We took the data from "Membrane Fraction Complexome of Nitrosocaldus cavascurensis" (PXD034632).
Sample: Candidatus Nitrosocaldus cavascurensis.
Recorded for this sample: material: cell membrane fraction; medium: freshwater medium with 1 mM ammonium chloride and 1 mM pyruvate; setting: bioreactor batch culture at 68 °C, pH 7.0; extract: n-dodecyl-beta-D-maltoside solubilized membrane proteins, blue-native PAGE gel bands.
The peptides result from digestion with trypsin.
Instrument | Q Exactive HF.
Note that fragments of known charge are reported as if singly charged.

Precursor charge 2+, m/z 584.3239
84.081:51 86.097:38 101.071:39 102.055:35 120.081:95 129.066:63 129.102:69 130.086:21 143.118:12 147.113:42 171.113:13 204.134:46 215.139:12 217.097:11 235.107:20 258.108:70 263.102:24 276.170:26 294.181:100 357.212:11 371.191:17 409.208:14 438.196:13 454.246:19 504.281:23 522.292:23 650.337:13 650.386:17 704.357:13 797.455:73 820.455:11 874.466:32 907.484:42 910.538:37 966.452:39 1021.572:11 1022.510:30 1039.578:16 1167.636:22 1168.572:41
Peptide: GAEIFKLDFK (confidence 0.99)
Modifications: none
Precursor error: -0.3 ppm
Explained intensity: 75%
Order not fixed by the main ion series: G1-A2
Ions assigned: 84.081 -> immonium K-17 | 86.097 -> immonium L/I | 101.071 -> a2 | 102.055 -> immonium E | 120.081 -> immonium F | 129.066 -> b2 | 129.102 -> y1-18 | 130.086 -> y1-17 | 147.113 -> y1 | 235.107 -> internal-DF-28 | 258.108 -> b3 | 263.102 -> internal-DF | 276.170 -> y2-18 | 294.181 -> y2 | 357.212 -> internal-KLD | 371.191 -> b4 | 409.208 -> y3 | 504.281 -> y4-18 | 522.292 -> y4 | 650.386 -> y5 | 797.455 -> y6 | 874.466 -> b8 | 910.538 -> y7 | 1039.578 -> y8 | 1167.636 -> p